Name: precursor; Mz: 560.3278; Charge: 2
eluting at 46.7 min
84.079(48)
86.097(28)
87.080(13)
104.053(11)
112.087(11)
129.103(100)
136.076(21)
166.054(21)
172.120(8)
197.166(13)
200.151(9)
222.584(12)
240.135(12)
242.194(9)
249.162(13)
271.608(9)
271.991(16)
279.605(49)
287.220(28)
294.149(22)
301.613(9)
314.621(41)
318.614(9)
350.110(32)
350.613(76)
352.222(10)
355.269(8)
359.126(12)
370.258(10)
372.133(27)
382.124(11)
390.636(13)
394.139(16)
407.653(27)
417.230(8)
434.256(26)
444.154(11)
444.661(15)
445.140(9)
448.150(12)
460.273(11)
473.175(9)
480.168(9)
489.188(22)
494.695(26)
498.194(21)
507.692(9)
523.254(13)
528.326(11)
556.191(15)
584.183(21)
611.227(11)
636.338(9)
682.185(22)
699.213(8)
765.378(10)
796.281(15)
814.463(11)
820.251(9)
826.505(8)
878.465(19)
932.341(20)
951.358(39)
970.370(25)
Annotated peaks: 166.054 [y1]; 294.149 [y2]; 523.254 [y4]; 636.338 [y5]; 765.378 [y6]; 878.465 [y7]; 355.269 [b3]; 826.505 [b7]; 814.463 [y7-CH4SO]; 528.326 [parent-CH4SO^2+]; 86.097 [immonium L/I]; 104.053 [immonium M]
Best match: KLLELTQKM[Oxidation]
Estimated confidence: 90%
Mods: oxidation on M9 | Elemental formula: C49H90N12O15S | Calculated monoisotopic mass: 1118.6369 Da | Precursor mass error: +3.7 ppm | Intensity explained: 14% | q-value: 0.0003 | From protein: Transport and Golgi organization protein 1 homolog (MIA3, Q5JRA6) | Protein positions: 1625-1633 | Species: Homo sapiens | Stretches of unproven order: K1-L2, T6-Q7

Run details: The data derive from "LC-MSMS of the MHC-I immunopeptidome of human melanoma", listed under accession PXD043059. Source organism: Homo sapiens. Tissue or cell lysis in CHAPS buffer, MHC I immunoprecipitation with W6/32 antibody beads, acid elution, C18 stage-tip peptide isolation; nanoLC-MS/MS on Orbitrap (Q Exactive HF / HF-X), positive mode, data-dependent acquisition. Recorded for this sample: extract: MHC class I immunoprecipitated peptides. Digestion enzyme: none used.